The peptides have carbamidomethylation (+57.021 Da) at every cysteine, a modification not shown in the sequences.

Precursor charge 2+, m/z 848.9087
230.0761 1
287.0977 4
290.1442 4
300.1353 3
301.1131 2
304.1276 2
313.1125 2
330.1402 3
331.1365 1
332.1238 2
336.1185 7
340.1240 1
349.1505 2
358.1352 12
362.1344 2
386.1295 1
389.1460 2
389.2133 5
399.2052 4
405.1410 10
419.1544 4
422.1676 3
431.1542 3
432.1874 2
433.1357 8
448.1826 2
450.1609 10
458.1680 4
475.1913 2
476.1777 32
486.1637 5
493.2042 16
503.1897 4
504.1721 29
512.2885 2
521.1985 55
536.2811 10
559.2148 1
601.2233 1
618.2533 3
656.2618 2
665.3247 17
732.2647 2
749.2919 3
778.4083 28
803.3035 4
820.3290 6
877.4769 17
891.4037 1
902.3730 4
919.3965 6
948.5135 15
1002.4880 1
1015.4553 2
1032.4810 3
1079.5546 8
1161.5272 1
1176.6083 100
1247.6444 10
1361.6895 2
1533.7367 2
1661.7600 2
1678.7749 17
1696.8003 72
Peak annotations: int. DN (230.0761), int. GDN (287.0977), y2 (290.1442), int. APM (300.1353), int. DNA (301.1131), b3 (336.1185), int. GDNA (358.1352), y3 (389.2133), int. PMAV (399.2052), a4 (422.1676), b4-NH3 (433.1357), b4 (450.1609), a5 (493.2042), b5-H2O (503.1897), b5-NH3 (504.1721), int. PMAVI (512.2885), b5 (521.1985), y4 (536.2811), b6-NH3 (601.2233), b6 (618.2533), y5 (665.3247), b7-NH3 (732.2647), b7 (749.2919), y6 (778.4083), b8-NH3 (803.3035), b8 (820.3290), y7 (877.4769), a9 (891.4037), b9-NH3 (902.3730), b9 (919.3965), y8 (948.5135), b10-NH3 (1015.4553), b10 (1032.4810), y9 (1079.5546), b11 (1161.5272), y10 (1176.6083), y11 (1247.6444), y12 (1361.6895), y14 (1533.7367), prec (1696.8003)
Candidate: YGDNAPMAVIEFVDR 99%
Modified residues: none | Molecular formula: C75H113N19O24S | Backbone bonds with an ion: 12 of 14 | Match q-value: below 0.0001 | From protein: Large ribosomal subunit protein bL17 (rplQ, B8H4G0) | Residues the ladder does not order: G2-D3, D14-R15

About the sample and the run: Source species: Caulobacter vibrioides NA1000. The sample: strain: NA1000; material: whole cells. The enzyme used for digestion was trypsin. Data were collected on timsTOF Pro.